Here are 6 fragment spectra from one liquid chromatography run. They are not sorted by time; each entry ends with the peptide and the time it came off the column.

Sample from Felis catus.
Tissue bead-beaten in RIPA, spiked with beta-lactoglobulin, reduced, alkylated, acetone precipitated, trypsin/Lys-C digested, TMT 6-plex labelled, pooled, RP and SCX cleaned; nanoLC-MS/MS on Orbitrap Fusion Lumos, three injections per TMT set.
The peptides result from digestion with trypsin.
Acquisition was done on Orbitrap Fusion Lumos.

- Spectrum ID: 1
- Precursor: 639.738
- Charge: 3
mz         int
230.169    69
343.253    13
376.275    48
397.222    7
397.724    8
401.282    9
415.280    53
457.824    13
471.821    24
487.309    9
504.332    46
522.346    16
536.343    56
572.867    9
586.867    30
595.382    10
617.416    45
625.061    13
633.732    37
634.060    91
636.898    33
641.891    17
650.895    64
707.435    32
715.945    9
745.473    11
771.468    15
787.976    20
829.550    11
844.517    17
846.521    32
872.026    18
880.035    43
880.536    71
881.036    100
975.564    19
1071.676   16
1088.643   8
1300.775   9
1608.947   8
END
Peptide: [TMT6plex]-LK[TMT6plex]EIETQLQK[TMT6plex]
Confidence: 99%
Other candidates: none found
Identified fragments:
- 230.169: whole tag
- 343.253: b1
- 376.275: y1
- 415.280: b3(2+)
- 471.821: b4(2+)
- 487.309: y2-17
- 504.332: y2
- 536.343: b5(2+)
- 586.867: b6(2+)
- 617.416: y3
- 633.732: precursor-18(3+)
- 634.060: precursor-17(3+)
- 641.891: b7-18(2+)
- 650.895: b7(2+)
- 707.435: b8(2+)
- 745.473: y4
- 771.468: b9(2+)
- 787.976: y9(2+)
- 829.550: b3
- 846.521: y5
- 975.564: y6
- 1071.676: b5
- 1088.643: y7
- 1300.775: b7
RT (min): 92.0

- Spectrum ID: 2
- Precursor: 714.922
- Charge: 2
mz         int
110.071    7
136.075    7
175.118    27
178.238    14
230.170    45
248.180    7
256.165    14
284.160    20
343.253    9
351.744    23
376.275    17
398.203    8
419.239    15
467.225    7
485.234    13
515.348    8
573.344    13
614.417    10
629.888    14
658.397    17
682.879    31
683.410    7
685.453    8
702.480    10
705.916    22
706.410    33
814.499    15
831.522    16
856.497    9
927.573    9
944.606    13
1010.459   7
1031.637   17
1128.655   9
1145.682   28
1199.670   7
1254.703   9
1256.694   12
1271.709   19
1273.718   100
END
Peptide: [Acetyl]-AGLNSLEAVK[TMT6plex]R
Confidence: 99%
Other candidates: none found
Identified fragments:
- 175.118: y1
- 230.170: whole tag
- 256.165: a3
- 284.160: b3
- 398.203: b4
- 467.225: b5-18
- 485.234: b5
- 515.348: y2-17
- 573.344: y8(2+)
- 614.417: y3-17
- 629.888: y9(2+)
- 658.397: y10(2+)
- 685.453: y4-17
- 702.480: y4
- 705.916: precursor-18(2+)
- 706.410: precursor-17(2+)
- 814.499: y5-17
- 831.522: y5
- 927.573: y6-17
- 944.606: y6
- 1031.637: y7
- 1128.655: y8-17
- 1145.682: y8
RT (min): 84.5

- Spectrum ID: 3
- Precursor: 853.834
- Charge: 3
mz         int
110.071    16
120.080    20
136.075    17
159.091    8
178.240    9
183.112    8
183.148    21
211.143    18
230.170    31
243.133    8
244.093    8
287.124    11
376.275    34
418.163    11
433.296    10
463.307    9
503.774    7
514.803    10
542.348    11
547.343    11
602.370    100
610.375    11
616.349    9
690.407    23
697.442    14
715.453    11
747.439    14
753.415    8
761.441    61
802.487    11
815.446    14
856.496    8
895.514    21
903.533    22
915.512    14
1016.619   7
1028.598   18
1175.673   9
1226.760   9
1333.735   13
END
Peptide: [TMT6plex]-VM[Oxidation]TIAPGLFGTPLLTSLPEK[TMT6plex]
Confidence: 99%
Other candidates: none found
Identified fragments:
- 120.080: immonium F
- 183.148: int(PL-28)
- 211.143: int(PL)
- 230.170: whole tag
- 376.275: y1
- 602.370: y3
- 690.407: b4
- 697.442: y4-18
- 715.453: y4
- 761.441: b5
- 802.487: y5
- 903.533: y6
- 915.512: b7
- 1016.619: y7
- 1028.598: b8
- 1175.673: b9
- 1226.760: y9
- 1333.735: b11
RT (min): 155.6

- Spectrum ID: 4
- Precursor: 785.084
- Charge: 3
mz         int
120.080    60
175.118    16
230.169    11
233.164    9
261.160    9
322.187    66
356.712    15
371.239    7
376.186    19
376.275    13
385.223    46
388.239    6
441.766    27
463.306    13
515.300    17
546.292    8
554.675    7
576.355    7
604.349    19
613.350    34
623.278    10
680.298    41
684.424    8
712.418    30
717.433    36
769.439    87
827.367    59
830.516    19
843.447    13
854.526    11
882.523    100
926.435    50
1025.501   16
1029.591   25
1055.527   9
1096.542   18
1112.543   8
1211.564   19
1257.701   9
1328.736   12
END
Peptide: [TMT6plex]-TGPQVGLFLDAVVFGGEDFR
Confidence: 99%
Other candidates: none found
Identified fragments:
- 120.080: immonium F
- 175.118: y1
- 230.169: whole tag
- 233.164: int(LF-28)
- 261.160: int(LF)
- 322.187: y2
- 376.186: int(FLD)
- 388.239: b2
- 613.350: b4
- 623.278: y5
- 680.298: y6
- 684.424: a5
- 712.418: b5
- 769.439: b6
- 827.367: y7
- 854.526: a7
- 882.523: b7
- 926.435: y8
- 1025.501: y9
- 1029.591: b8
- 1096.542: y10
- 1211.564: y11
- 1257.701: b10
- 1328.736: b11
RT (min): 163.6

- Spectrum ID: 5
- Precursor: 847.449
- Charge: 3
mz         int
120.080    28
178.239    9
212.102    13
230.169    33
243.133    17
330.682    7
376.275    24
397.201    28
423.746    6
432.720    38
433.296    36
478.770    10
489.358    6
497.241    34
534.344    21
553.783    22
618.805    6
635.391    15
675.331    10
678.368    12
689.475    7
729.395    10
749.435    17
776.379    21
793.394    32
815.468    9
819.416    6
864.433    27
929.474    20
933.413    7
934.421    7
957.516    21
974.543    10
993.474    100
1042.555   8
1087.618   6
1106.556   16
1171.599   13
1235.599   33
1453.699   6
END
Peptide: [TMT6plex]-VTTM[Oxidation]DAELEFAIQPNTTGK[TMT6plex]
Confidence: 99%
Other candidates: none found
Identified fragments:
- 120.080: immonium F
- 212.102: int(PN)
- 230.169: whole tag
- 243.133: int(EL)
- 376.275: y1
- 423.746: y6(2+)
- 433.296: y2
- 478.770: y7-18(2+)
- 534.344: y3
- 635.391: y4
- 678.368: b4
- 729.395: b5-64
- 749.435: y5
- 793.394: b5
- 864.433: b6
- 929.474: b7-64
- 957.516: y7-17
- 974.543: y7
- 993.474: b7
- 1042.555: b8-64
- 1106.556: b8
- 1171.599: b9-64
- 1235.599: b9
- 1453.699: b11
RT (min): 127.8

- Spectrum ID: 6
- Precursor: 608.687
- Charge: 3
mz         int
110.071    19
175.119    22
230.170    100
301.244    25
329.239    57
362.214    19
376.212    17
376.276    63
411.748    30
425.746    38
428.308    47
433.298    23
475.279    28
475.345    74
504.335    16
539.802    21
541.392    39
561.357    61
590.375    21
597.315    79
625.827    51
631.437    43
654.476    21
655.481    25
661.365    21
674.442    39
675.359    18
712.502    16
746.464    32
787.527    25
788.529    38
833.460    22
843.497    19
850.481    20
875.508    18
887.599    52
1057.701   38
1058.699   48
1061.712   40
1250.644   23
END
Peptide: [TMT6plex]-RFSMVVEDGVVK[TMT6plex]
Confidence: 99%
Other candidates: none found
Identified fragments:
- 230.170: whole tag
- 376.212: b4(2+)
- 376.276: y1
- 425.746: b5(2+)
- 475.279: b6(2+)
- 475.345: y2
- 539.802: b7(2+)
- 597.315: b8(2+)
- 625.827: b9(2+)
- 631.437: y4
- 675.359: b10(2+)
- 746.464: y5
- 833.460: b5-17
- 850.481: b5
- 875.508: y6
- 1250.644: b9
RT (min): 84.2